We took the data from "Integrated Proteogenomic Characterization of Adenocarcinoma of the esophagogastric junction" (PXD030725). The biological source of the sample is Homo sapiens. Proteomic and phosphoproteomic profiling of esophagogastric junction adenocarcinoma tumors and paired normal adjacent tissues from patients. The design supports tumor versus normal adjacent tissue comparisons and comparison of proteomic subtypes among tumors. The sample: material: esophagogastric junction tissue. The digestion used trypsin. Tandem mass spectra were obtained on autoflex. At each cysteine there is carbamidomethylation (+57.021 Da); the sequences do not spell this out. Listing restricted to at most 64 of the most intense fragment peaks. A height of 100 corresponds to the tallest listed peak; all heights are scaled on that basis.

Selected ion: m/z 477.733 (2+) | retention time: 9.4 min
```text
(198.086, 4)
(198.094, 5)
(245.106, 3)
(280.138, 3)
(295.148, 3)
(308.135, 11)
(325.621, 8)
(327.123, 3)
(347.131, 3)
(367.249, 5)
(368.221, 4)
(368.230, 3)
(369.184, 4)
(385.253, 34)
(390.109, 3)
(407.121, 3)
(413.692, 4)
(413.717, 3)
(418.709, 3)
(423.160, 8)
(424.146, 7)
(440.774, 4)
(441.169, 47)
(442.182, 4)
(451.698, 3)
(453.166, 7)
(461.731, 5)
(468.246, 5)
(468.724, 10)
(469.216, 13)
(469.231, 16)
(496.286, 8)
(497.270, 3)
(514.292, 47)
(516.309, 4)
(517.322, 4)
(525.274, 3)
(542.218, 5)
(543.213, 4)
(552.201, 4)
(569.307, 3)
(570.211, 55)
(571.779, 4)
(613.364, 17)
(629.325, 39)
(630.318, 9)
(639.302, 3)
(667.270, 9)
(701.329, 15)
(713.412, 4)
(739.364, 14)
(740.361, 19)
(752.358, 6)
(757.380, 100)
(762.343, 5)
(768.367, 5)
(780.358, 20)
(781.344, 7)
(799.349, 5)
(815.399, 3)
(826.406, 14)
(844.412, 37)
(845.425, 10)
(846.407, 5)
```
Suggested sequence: QS(-h2o)QDEPLR
Probability: 0.80
Labelled peaks:
ion	m/z
b2	198.086
b3-H2O	308.135
y3-NH3	368.230
y3	385.253
b4-H2O	423.160
b4-NH3	424.146
b4	441.169
precursor-H2O^2	468.724
precursor-NH3^2	469.216
y4-H2O	496.286
y4-NH3	497.270
y4	514.292
a5	542.218
b5-H2O	552.201
b5	570.211
y5	629.325
b6	667.270
y6-H2O	739.364
y6-NH3	740.361
a7	752.358
y6	757.380
b7-H2O	762.343
b7	780.358
y7	826.406